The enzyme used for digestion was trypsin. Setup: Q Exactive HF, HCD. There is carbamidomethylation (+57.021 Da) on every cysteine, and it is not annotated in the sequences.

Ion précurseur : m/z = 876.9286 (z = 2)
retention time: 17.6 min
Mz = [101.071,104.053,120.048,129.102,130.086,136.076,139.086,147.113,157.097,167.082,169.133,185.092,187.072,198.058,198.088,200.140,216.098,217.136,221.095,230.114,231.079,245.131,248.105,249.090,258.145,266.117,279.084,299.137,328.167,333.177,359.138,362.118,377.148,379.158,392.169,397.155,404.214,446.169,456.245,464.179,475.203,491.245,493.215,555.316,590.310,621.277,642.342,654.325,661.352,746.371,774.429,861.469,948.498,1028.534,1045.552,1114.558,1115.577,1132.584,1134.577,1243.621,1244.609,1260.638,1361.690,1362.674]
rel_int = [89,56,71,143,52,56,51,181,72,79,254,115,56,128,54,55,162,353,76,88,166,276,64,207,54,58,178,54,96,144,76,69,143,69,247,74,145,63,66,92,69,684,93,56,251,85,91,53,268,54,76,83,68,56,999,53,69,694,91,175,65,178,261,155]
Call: IMM(ox)TQSPSSLAVSAGEK
Posterior probability: 0.98
Could also be: -
PTMs: oxidation on M3 | Chemical formula: C72H125N19O27S2 | Error: -0.4 ppm | Intensity explained: 82% | Cleavages seen: 14 of 16 | Measured neutral mass: 1751.843 Da | Termini: one end was not made by the enzyme
Peak identities: {"101.071": "imm Q", "104.053": "imm M", "129.102": "y1-H2O", "130.086": "y1-NH3", "147.113": "y1", "157.097": "int(SP-CO)", "167.082": "int(SP-H2O)", "185.092": "int(SP)", "187.072": "int(GE)", "198.088": "int(QS-H2O)", "216.098": "int(QS)", "217.136": "a2", "221.095": "int(M(ox)T-CO)", "230.114": "int(TQ)", "231.079": "int(M(ox)T-H2O)", "245.131": "b2", "249.090": "int(M(ox)T)", "258.145": "y2-H2O", "279.084": "int(MM(ox))", "328.167": "b3-CH4SO", "333.177": "y3", "359.138": "int(M(ox)TQ-H2O)", "377.148": "int(M(ox)TQ)", "392.169": "b3", "404.214": "y4", "456.245": "int(PSSLA)", "464.179": "int(M(ox)TQS)", "475.203": "b4-H2O", "491.245": "y5", "493.215": "b4", "555.316": "int(PSSLAV)", "590.310": "y6", "621.277": "b5", "661.352": "y7", "774.429": "y8", "861.469": "y9", "948.498": "y10", "1028.534": "y11-NH3", "1045.552": "y11", "1132.584": "y12", "1243.621": "y13-NH3", "1244.609": "b12-H2O", "1260.638": "y13", "1361.690": "y14"}